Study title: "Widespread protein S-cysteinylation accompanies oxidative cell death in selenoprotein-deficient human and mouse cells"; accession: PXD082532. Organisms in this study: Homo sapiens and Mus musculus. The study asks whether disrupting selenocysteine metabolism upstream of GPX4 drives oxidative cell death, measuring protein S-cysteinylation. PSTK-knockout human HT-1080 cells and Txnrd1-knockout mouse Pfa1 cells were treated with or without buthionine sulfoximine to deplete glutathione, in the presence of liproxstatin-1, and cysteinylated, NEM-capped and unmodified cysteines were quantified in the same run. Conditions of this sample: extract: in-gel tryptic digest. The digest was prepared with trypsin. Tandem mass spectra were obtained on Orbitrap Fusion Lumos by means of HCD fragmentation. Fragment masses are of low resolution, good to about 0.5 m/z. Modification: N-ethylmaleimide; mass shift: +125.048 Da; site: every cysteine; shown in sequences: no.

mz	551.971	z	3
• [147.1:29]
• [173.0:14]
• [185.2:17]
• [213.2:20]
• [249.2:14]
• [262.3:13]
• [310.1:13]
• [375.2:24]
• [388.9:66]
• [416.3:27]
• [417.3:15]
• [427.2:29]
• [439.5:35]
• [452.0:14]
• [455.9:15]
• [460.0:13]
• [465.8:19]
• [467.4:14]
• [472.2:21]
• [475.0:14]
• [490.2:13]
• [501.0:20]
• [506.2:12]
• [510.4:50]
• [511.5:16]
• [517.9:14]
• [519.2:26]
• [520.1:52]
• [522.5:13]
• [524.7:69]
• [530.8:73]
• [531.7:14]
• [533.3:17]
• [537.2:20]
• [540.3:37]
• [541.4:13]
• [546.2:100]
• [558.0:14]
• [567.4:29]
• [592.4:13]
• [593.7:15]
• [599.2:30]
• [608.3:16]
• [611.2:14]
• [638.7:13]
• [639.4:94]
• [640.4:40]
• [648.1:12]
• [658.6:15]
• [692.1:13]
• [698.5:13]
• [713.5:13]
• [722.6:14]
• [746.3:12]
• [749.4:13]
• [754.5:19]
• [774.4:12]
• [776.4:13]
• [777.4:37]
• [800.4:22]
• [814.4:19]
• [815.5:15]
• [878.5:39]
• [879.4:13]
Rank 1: (ac)-RLDLVHTAALM(ox)LDK
Estimated probability: 70%
Observed mass: 1652.891 Da
Annotated peaks: [(147.1, "y1"), (375.2, "y3"), (388.9, "b6(2+) or y7(2+)"), (427.2, "b3"), (439.5, "b7(2+) or y8(2+)"), (475.0, "b8(2+)"), (510.4, "b9(2+)"), (540.3, "b4"), (541.4, "b4+i"), (546.2, "prec-H2O(3+)"), (558.0, "y10(2+) or b10-H2O(2+)"), (639.4, "b5"), (754.5, "b13(2+)"), (776.4, "b6"), (777.4, "y7"), (878.5, "y8"), (879.4, "y8+i")]